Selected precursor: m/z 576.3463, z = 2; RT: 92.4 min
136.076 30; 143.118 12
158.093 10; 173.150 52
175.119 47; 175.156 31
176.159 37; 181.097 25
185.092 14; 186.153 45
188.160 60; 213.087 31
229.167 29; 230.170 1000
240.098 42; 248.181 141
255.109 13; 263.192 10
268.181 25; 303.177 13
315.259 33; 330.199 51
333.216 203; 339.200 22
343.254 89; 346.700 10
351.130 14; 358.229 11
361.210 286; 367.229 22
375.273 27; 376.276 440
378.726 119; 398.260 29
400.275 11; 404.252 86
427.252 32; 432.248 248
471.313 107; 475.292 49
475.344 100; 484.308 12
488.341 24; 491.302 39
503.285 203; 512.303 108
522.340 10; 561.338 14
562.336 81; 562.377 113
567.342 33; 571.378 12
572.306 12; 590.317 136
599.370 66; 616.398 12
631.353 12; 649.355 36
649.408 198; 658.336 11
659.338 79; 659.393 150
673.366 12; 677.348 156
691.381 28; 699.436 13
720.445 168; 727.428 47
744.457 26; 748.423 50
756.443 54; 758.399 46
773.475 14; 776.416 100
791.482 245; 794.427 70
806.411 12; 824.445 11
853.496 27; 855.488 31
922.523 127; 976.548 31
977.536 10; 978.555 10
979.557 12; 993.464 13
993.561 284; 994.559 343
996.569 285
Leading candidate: [+229.1629]-MAASSVK[+229.1629] - confident, 99%
PTMs: a TMT 6/10/11-plex tag on the N-terminus and a TMT 6/10/11-plex tag on K7
Formula: C44[13C]8H92N10[15N]2O14S
Bonds covered: 6 of 6
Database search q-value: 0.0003
Measured neutral mass: 1150.678 Da
Interpreted peaks:
230.170	intact tag
333.216	a1
361.210	b1
376.276	y1
404.252	a2
432.248	b2
475.292	a3
475.344	y2
503.285	b3
562.377	y3
567.342	precursor-H2O++
572.306	b4-H2O
590.317	b4
649.355	a5
649.408	y4
659.338	b5-H2O
677.348	b5
720.445	y5
748.423	a6
758.399	b6-H2O
773.475	y6-H2O
776.416	b6
791.482	y6

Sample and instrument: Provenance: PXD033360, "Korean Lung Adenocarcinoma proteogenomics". The sample derives from Homo sapiens. Sample details: material: lung tissue; clinical group: never-smoker lung adenocarcinoma without EGFR or ALK alteration; extract: tryptic peptides, high-pH reversed-phase fraction, global proteome; fraction: 10. Enzyme used for proteolysis: trypsin. Instrument: Q Exactive; fragmentation: HCD.